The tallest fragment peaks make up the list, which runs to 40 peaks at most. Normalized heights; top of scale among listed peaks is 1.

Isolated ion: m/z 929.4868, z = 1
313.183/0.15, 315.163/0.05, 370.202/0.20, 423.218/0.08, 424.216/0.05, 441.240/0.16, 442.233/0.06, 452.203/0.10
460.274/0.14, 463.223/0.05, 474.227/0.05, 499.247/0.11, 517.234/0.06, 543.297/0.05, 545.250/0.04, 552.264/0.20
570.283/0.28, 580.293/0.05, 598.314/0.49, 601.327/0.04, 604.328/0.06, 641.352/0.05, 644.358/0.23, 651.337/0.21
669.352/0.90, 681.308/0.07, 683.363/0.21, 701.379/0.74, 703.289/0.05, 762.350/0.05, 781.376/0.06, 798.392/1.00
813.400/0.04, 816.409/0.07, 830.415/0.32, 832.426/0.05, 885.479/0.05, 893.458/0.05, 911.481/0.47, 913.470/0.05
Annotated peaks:
- 460.274: y4
- 644.358: y6 +PS
- 701.379: y7 +G
- 830.415: y8 +E
- 598.314: b6
- 669.352: b7 +A
- 798.392: b8 +E
- 683.363: y7-H2O
- 813.400: y8-NH3
- 651.337: b7-H2O
- 781.376: b8-NH3
- 641.352: a7
- 911.481: precursor-H2O
- 313.183: PSK internal
- 370.202: GPSK internal
Assignment: VEGPSKAEI (99%)
Modified residues: none; Elemental formula: C40H68N10O15; Monoisotopic mass: 928.4866 Da; Cleavages seen: 7 of 8; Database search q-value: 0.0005

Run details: This sample is of Homo sapiens origin. Sample conditions: material: pleural effusion cells; clinical group: epithelioid malignant pleural mesothelioma; extract: HLA class I peptides (W6/32 immunoprecipitation). The analysis was done without digesting the sample with a protease. Spectrometer: Bruker Daltonics timsTOF series.